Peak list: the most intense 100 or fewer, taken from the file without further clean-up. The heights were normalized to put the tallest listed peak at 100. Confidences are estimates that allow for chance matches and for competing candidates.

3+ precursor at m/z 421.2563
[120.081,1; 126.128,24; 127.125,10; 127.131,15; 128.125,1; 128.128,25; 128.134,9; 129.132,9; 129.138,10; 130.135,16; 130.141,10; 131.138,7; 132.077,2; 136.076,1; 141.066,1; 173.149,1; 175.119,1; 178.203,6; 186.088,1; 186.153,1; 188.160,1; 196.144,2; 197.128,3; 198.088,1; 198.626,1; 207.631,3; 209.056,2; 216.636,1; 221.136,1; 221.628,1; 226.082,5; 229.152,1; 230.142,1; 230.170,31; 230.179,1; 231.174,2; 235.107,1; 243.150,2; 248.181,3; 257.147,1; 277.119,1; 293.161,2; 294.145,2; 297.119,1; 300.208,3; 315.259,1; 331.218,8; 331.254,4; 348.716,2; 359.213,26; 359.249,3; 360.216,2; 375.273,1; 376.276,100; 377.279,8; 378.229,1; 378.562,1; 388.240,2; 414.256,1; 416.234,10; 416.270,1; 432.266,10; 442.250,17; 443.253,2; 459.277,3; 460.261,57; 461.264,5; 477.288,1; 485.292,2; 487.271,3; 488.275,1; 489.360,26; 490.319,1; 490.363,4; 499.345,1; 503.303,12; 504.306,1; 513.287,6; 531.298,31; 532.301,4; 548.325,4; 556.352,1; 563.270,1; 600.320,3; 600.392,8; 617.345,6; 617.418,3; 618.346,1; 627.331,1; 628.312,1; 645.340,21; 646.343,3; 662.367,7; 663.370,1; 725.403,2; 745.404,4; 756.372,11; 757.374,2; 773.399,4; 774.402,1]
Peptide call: [TMT6plex]-ETANQLK[TMT6plex]
Match probability: 0.99
Also possible: none close
Modifications: a TMT 6/10/11-plex tag on the N-terminus and a TMT 6/10/11-plex tag on K7
Calculated monoisotopic mass: 1260.7443 Da
Mass error: +2.2 ppm
Intensity explained: 83%
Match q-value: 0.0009
Source protein: Lysosome membrane protein 2 (Scarb2, O35114)
Location: 420-426
Organism: Mus musculus
Observed mass: 1260.747 Da
Residues the ladder does not order: none
Annotation: 126.13 tag reporter, 127.13 tag reporter, 127.13 tag reporter, 128.13 tag reporter, 128.13 tag reporter, 128.13 tag reporter, 129.13 tag reporter, 129.14 tag reporter, 130.14 tag reporter, 130.14 tag reporter, 131.14 tag reporter, 186.09 int(AN), 230.17 whole tag, 231.17 whole tag isotope, 331.22 a1, 359.21 b1, 359.25 y1-NH3, 360.22 b1 isotope, 376.28 y1, 377.28 y1 isotope, 432.27 a2, 442.25 b2-H2O, 443.25 b2-H2O isotope, 460.26 b2, 461.26 b2 isotope, 489.36 y2, 490.36 y2 isotope, 503.30 a3, 504.31 a3 isotope, 513.29 b3-H2O, 531.30 b3, 532.30 b3 isotope, 600.39 y3-NH3, 617.35 a4, 617.42 y3, 618.35 a4 isotope, 627.33 b4-H2O, 628.31 b4-NH3, 645.34 b4, 646.34 b4 isotope, 745.40 a5, 756.37 b5-NH3, 757.37 b5-NH3 isotope, 773.40 b5, 774.40 b5 isotope

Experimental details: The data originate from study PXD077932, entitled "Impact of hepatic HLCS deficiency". The sample derives from Mus musculus. The sample: run type: fraction series; material: liver; genotype: Hlcs floxed; time: 24 h fasted; tmt mix: eGFP-injected control and iCre-injected Hlcs liver knockout; fraction: 14. Proteolytic enzyme: trypsin. MS/MS on Orbitrap Fusion Lumos, fragmentation by HCD.